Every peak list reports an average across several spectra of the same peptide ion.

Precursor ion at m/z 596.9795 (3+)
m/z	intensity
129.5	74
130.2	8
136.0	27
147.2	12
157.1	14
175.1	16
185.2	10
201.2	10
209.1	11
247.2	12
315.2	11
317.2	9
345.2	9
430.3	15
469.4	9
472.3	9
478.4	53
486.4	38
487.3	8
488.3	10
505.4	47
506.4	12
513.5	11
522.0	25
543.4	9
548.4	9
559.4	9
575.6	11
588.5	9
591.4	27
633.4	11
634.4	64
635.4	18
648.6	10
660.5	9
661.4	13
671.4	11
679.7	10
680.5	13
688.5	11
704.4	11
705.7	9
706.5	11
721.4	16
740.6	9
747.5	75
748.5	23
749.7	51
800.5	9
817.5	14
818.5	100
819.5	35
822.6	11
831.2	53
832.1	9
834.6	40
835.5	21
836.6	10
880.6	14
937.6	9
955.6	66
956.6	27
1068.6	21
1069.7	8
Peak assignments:
y5	505.4
y6	634.4
y7	747.5
y8	818.5
y9	955.6
y9(2+)	478.4
y10	1068.6
y12(2+)	648.6
y14(2+)	749.7
y15(2+)	831.2
b6	721.4
b7	834.6
b8(2+)	486.4
b9(2+)	522.0
b12(2+)	671.4
y1-H2O	157.1
y4-H2O	430.3
y5-NH3	488.3
y9-H2O	937.6
b6-NH3	704.4
b7-NH3	817.5
y1 or y3(2+)	175.1
y5+i	506.4
y6+i	635.4
y7+i	748.5
y8+i	819.5
b7+i	835.5
y9+i	956.6
y10+i	1069.7
Candidate peptides:
- KYSDNLLHALEGVSSR	99%
PTMs: none | Formula: C77H125N23O26 | Order not shown by the fragments: S3-D4, N5-L6, V13-R16

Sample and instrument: In terms of species, the sample is from Zea mays. Fragmentation = HCD. MS2 resolution: low (0.5 m/z tolerance).